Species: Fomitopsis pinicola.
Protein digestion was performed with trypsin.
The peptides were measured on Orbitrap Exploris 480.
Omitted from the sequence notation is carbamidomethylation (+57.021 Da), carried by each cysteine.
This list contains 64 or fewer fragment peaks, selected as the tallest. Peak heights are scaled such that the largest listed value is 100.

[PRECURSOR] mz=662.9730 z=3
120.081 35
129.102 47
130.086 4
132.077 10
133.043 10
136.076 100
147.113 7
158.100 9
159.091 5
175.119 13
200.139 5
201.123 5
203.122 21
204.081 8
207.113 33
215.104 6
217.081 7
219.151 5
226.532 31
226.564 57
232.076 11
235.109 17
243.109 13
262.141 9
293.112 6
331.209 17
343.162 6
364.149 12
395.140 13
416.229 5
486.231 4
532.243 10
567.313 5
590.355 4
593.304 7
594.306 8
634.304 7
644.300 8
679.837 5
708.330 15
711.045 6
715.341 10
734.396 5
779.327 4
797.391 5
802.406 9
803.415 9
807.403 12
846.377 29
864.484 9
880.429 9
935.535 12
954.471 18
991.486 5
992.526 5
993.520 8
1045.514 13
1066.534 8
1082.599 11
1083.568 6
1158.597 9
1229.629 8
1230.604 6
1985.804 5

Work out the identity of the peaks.
147.113 (y1 +K) | 262.141 (y2 +D) | 634.304 (y4 +WW) | 846.377 (y6 +PD) | 1045.514 (y8 +AK) | 1158.597 (y9 +I) | 1229.629 (y10 +A) | 679.837 (y11 2+ +E) | 235.109 (b2 +YA) | 395.140 (b3 +C) | 129.102 (y1-H2O) | 130.086 (y1-NH3) | 207.113 (a2) | 364.149 (int AYE) | 133.043 (C(cam) immonium) | 136.076 (Y immonium) | 159.091 (W immonium)

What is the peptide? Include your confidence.
* YACAYEAIAKPDWWDK	99%
Looks chimeric with: AAKPGYVDVQFVDFDGVR [z=3] - 175.119 (y1) | 331.209 (y3) | 593.304 (y5) | 708.330 (y6) | 802.406 (b8) | 807.403 (y7) | 954.471 (y8)